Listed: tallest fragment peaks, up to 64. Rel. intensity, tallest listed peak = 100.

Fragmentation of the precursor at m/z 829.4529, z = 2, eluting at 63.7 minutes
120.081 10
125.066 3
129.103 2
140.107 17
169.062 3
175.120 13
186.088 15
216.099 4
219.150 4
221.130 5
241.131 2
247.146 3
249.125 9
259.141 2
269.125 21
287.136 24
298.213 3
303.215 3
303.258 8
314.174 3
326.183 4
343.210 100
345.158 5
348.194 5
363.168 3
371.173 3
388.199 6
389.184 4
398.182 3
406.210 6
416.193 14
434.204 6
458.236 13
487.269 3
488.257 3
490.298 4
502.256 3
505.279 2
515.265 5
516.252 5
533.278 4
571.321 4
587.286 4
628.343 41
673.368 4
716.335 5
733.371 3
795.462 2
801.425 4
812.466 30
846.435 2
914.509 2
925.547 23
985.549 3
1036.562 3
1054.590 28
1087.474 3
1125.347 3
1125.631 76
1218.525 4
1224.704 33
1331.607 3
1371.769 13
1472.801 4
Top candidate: ANTFVAELK(+56.03)GLDPAR
Confidence in the match: 90%
Other possibilities: nothing close
Elemental formula: C74H120N20O23; Precursor error: +4.7 ppm; Explained intensity: 85%; Backbone bonds with an ion: 12 of 14; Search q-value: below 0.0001; Species: Homo sapiens
Assigned peaks:
120.081 10 F immonium
125.066 3 none
129.103 2 none
140.107 17 none
169.062 3 b2-17
175.120 13 y1
186.088 15 b2
216.099 4 int. NT
219.150 4 int. FV-28
221.130 5 int. TF-28
241.131 2 none
247.146 3 int. FV
249.125 9 int. TF
259.141 2 a3
269.125 21 b3-18
287.136 24 b3
298.213 3 int. LK(+56.03)
303.215 3 none
303.258 8 none
314.174 3 int. AEL
326.183 4 y3-17
343.210 100 y3
345.158 5 int. NTF-18
348.194 5 int. TFV
363.168 3 int. NTF
371.173 3 none
388.199 6 none
389.184 4 none
398.182 3 none
406.210 6 a4
416.193 14 b4-18
434.204 6 b4
458.236 13 y4
487.269 3 none
488.257 3 none
490.298 4 none
502.256 3 none
505.279 2 a5
515.265 5 b5-18
516.252 5 b5-17
533.278 4 b5
571.321 4 y5
587.286 4 b6-17
628.343 41 y6
673.368 4 none
716.335 5 b7-17
733.371 3 none
795.462 2 none
801.425 4 none
812.466 30 y7
846.435 2 b8
914.509 2 none
925.547 23 y8
985.549 3 none
1036.562 3 none
1054.590 28 y9
1087.474 3 none
1125.347 3 none
1125.631 76 y10
1218.525 4 none
1224.704 33 y11
1331.607 3 none
1371.769 13 y12
1472.801 4 y13

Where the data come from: The sample comes from Homo sapiens. Recorded for this sample: strain: U2OS; material: cells (histone gel bands from total extract). Digestion protease: trypsin. Fragmentation: HCD; instrument: Q Exactive HF.